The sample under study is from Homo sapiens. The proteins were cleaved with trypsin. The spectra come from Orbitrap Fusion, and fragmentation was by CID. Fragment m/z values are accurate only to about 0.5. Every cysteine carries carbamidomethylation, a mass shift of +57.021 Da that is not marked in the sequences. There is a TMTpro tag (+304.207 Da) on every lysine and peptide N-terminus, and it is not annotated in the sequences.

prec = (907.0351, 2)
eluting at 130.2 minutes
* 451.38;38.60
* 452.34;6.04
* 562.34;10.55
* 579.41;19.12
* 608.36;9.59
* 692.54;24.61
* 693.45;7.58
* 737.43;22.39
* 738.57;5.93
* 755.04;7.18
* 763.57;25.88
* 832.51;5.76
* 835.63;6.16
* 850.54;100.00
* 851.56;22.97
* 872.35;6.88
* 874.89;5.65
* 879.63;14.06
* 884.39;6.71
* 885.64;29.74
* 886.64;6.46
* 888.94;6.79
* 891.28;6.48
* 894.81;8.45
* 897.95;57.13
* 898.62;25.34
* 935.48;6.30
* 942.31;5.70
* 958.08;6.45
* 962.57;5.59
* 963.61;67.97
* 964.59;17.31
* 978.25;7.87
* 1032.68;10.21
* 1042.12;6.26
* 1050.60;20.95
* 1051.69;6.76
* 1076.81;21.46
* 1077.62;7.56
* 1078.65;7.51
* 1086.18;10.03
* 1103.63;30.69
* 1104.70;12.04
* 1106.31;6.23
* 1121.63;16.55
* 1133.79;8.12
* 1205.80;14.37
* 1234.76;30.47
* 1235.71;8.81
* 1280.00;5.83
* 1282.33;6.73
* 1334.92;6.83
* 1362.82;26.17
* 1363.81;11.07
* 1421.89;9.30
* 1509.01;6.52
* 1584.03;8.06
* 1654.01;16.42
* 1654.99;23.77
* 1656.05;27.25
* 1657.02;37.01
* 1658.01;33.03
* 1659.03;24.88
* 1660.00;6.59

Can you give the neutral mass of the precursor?
The calculation (m/z − 1.00728) × 2 returns 1812.056 Da.

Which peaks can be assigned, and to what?
* 451.38 = y1+ or a2+
* 562.34 = y2-NH3+
* 579.41 = y2+
* 608.36 = b3+
* 692.54 = y3+
* 693.45 = y3+ M+1
* 737.43 = b4+
* 738.57 = b4+ M+1
* 763.57 = y4+
* 850.54 = y5+ or b5+
* 897.95 = precursor-H2O++
* 963.61 = y6+ or b6+
* 1032.68 = b7-H2O+
* 1050.60 = b7+
* 1051.69 = b7+ M+1
* 1076.81 = y7+
* 1077.62 = y7+ M+1
* 1103.63 = b8-H2O+
* 1104.70 = b8-H2O+ M+1
* 1121.63 = b8+
* 1205.80 = y8+
* 1234.76 = b9+
* 1235.71 = b9+ M+1
* 1334.92 = y9+
* 1362.82 = b10+
* 1363.81 = b10+ M+1
* 1421.89 = y10+

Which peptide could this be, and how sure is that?
SSEELLSALQK
How sure: confident, 99%